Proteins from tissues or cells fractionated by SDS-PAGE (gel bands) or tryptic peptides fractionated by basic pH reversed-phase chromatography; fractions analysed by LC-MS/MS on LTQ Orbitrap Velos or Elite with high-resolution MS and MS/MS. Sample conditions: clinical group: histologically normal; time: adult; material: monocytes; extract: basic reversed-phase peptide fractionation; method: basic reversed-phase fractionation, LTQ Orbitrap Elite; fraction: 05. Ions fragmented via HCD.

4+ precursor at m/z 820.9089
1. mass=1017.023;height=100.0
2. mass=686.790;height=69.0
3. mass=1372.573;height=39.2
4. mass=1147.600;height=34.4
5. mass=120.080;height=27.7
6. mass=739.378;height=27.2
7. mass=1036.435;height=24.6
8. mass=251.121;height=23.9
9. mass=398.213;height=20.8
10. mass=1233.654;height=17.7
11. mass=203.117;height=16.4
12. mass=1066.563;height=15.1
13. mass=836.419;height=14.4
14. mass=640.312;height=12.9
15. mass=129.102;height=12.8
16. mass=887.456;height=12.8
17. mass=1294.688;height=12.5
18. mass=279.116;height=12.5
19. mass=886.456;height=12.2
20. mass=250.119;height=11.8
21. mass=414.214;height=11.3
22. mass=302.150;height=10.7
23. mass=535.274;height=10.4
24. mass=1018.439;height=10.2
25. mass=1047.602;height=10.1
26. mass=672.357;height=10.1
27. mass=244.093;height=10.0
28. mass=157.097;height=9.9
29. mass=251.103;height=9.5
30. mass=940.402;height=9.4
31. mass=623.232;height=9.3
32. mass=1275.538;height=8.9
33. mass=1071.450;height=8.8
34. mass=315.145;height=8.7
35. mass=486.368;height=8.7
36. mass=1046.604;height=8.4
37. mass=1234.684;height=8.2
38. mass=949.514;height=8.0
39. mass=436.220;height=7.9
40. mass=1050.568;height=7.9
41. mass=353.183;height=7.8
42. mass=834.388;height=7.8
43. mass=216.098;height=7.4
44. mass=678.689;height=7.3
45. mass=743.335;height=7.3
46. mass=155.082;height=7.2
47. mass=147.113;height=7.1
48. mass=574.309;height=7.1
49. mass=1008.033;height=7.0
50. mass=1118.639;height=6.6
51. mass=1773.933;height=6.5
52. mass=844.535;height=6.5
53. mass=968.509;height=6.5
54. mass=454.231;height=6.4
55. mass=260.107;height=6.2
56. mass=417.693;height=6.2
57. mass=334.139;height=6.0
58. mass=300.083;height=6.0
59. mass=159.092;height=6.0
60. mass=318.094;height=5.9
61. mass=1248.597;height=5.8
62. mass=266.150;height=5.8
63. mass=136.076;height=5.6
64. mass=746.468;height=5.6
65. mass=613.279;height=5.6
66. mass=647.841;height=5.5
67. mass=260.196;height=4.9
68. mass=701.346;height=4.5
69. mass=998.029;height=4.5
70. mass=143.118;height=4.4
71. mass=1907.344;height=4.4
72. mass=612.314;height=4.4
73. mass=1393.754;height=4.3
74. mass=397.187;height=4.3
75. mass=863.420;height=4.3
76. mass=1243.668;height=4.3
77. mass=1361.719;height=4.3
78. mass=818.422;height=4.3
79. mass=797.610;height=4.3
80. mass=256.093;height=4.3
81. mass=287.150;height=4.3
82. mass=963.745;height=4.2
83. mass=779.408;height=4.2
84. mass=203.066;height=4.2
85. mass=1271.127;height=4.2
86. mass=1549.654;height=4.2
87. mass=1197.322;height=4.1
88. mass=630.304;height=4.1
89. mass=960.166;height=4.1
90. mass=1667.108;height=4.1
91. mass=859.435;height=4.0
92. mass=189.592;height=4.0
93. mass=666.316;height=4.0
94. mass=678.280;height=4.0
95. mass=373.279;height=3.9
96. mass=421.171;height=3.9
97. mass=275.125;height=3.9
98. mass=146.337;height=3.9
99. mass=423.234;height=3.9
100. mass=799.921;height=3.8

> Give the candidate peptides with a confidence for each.
1. QWVSFADSDIVPPASTWVFPTLGIMHHNK: almost certain

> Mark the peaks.
147.113 (y1), 398.213 (y3), 535.274 (y4), 666.316 (y5), 779.408 (y6), 836.419 (y7), 949.514 (y8), 1050.568 (y9), 1147.600 (y10), 574.309 (y10²⁺), 1294.688 (y11), 647.841 (y11²⁺), 1393.754 (y12), 968.509 (y17²⁺), 1017.023 (y18²⁺), 1066.563 (y19²⁺), 315.145 (b2), 414.214 (b3), 834.388 (b7), 1036.435 (b9), 1248.597 (b11), 129.102 (y1-H2O), 1008.033 (y18-H2O²⁺), 397.187 (b3-NH3), 630.304 (b5-H2O), 701.346 (b6-H2O), 1018.439 (b9-H2O), 287.150 (a2), 266.150 (int(PPA)), 300.083 (int(DSD-H2O)), 318.094 (int(DSD)), 334.139 (int(FAD)), 353.183 (int(PPAS)), 421.171 (int(SFAD)), 454.231 (int(PPAST)), 640.312 (int(PPASTW)), 120.080 (imm(F)), 159.092 (imm(W))